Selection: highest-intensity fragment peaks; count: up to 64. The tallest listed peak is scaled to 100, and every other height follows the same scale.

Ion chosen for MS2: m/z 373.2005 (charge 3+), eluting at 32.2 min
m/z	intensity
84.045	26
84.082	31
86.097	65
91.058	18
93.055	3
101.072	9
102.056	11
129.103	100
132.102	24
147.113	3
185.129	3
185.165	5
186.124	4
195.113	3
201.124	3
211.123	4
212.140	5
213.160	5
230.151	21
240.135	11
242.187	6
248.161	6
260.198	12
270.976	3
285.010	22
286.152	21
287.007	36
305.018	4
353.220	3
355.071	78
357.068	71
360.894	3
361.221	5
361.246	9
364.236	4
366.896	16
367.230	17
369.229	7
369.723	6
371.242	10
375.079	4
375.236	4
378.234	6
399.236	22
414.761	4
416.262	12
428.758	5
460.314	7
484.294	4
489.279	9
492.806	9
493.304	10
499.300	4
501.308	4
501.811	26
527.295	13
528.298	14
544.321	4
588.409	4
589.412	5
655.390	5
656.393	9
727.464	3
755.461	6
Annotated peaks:
y1: 132.102
y3: 375.236
y4: 489.279
b2: 242.187
y2-H2O: 201.124
b3-H2O: 353.220
immonium E-H2O: 84.045
immonium K-NH3: 84.082
immonium L/I: 86.097
immonium E: 102.056
Proposed sequence: KLEEENRSL, very likely
Modified residues: none
Monoisotopic mass: 1116.5775 Da
Explained intensity: 21%
Cleavages seen: 4 of 8
Protein's organism: Homo sapiens
Neutral mass: 1116.580 Da
Further peaks fit a co-eluting peptide: REIQKVTKL, charge 3, m/z 372.24; its peaks: y2 260.198, b2 286.152, y3 361.246, b3 399.236, y4 460.314, b4 527.295, y5 588.409, b5 655.390

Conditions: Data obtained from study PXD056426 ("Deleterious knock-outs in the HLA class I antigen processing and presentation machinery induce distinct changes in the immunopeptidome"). Sample from Homo sapiens. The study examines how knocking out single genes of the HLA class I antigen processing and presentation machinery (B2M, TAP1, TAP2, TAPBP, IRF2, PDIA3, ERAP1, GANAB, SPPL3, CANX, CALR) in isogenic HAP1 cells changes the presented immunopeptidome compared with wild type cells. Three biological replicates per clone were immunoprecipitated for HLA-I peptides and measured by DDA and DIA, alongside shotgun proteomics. Conditions of this sample: strain: HAP1; material: cultured cells; extract: HLA class I immunopeptides (W6/32 immunoprecipitation). The peptides under study were measured in the absence of a protease digestion step. The spectra come from Q Exactive HF, and fragmentation was by HCD.